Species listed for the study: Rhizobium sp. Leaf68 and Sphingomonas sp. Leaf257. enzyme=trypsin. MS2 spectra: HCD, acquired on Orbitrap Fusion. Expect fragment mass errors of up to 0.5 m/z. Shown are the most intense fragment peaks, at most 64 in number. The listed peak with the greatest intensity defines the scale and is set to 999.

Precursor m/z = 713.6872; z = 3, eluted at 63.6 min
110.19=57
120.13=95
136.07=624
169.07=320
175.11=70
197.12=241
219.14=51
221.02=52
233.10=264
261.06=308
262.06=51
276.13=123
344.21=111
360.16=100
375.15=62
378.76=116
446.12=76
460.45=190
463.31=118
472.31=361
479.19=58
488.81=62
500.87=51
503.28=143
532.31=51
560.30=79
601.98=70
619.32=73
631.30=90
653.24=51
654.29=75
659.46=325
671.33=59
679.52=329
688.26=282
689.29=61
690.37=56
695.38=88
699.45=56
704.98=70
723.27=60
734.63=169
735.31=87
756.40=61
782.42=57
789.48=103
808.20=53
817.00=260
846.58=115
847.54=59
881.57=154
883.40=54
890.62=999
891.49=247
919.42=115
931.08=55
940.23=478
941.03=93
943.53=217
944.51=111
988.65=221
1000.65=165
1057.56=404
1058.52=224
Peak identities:
- 890.62: y16^2+
- 136.07: imm Y
- 940.23: y17^2+
- 1057.56: y11
- 472.31: y9^2+
- 679.52: y13^2+
- 659.46: y18^3+
- 261.06: b2
- 688.26: y6
- 233.10: a2
- 817.00: y15^2+
- 1058.52: y11 isotope
- 988.65: y18^2+
- 943.53: y9
- 460.45: b7^2+
- 1000.65: y10
- 881.57: y16-18^2+
- 503.28: y4
- 276.13: y2
- 463.31: y9-18^2+
- 846.58: y8
- 919.42: b7
- 944.51: y9 isotope
- 789.48: y7
- 360.16: b3
- 120.13: imm F
- 631.30: y5
- 654.29: b5
- 175.11: y1
- 601.98: y12-18^2+
- 375.15: y3
- 689.29: y6 isotope
- 671.33: y6-17
- 847.54: y8 isotope
- 782.42: b6
- 110.19: imm H
- 931.08: y17-18^2+
- 883.40: b16^2+
- 500.87: y10^2+
Call: YPVFFQHYGGPGTGQQVTR, near certain, 99%
Modifications: none | Molecular formula: C99H139N27O27 | Precursor mass error: +3.0 ppm | Cleavages seen: 18 of 18 | Neutral mass: 2138.040 Da | Order not fixed by the main ion series: none